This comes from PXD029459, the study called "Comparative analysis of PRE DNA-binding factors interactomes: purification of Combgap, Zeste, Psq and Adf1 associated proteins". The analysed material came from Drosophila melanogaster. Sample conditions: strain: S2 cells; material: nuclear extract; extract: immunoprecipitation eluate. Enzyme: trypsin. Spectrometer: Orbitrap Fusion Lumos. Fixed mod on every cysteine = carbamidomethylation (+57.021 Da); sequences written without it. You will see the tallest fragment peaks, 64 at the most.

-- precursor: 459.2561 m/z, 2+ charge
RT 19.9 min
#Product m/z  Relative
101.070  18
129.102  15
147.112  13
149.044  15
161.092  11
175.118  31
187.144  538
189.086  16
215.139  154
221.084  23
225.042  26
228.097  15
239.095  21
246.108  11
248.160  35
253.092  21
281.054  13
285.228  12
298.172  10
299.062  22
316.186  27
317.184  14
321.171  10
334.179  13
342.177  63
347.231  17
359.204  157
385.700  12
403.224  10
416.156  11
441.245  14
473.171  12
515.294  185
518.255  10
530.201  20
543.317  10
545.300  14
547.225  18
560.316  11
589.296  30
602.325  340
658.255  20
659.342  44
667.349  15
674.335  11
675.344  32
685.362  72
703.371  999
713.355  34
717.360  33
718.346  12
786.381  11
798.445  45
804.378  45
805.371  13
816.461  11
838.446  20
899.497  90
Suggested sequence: TLTINAER
Conf.: 50%
Not ruled out: TLTIENAR, 40%
The evidence is split between these peptides.
Neutral mass: 916.498 Da
Assigned peaks, assuming the first:
175.118	y1
602.325	y5
703.371	y6
816.461	y7
215.139	b2
316.186	b3
543.317	b5
685.362	y6-18
798.445	y7-18
298.172	b3-18
187.144	a2
Likely co-fragmented peptide: DHYGGQEQLVTK (3+), giving y1 147.112, y2 248.160, b2 253.092, y3 347.231, b3 416.156, b5 530.201, b6 658.255